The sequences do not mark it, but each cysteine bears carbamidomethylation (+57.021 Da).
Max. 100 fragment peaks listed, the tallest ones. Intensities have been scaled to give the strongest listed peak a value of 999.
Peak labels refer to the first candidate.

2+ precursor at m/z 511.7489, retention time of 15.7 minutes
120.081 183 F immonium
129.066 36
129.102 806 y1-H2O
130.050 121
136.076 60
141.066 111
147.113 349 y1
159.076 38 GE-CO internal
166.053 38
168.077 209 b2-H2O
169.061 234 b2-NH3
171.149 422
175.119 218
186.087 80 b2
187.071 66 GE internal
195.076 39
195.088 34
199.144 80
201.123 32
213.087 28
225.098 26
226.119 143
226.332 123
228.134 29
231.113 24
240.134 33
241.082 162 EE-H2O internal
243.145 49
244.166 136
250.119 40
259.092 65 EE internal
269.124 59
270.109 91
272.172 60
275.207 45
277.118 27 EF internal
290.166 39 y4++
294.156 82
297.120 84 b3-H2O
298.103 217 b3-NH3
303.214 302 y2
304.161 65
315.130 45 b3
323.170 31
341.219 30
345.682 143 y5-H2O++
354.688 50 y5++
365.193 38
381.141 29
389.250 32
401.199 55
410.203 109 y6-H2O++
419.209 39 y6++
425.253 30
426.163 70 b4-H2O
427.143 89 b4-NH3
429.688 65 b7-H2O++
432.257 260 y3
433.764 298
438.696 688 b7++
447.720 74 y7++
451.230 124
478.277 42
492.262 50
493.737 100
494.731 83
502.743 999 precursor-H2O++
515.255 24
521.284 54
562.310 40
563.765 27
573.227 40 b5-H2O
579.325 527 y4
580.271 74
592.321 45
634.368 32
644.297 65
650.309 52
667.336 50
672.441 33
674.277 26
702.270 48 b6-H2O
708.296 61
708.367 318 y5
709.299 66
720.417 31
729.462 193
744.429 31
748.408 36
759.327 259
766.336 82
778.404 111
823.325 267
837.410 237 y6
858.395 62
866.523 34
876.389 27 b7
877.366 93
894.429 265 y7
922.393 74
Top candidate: QGEEFERK
Confidence in the match: 0.99
Mods: none
Monoisotopic mass: 1021.4829 Da
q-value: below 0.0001
Observed mass: 1021.483 Da
Residues the ladder does not order: none

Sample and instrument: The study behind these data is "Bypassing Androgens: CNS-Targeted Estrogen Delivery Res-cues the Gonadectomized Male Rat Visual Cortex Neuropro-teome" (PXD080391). The specimen is from Rattus norvegicus. Conditions of this sample: strain: Brown Norway; material: visual cortex. The peptides result from digestion with trypsin. Measured on Orbitrap Exploris 480.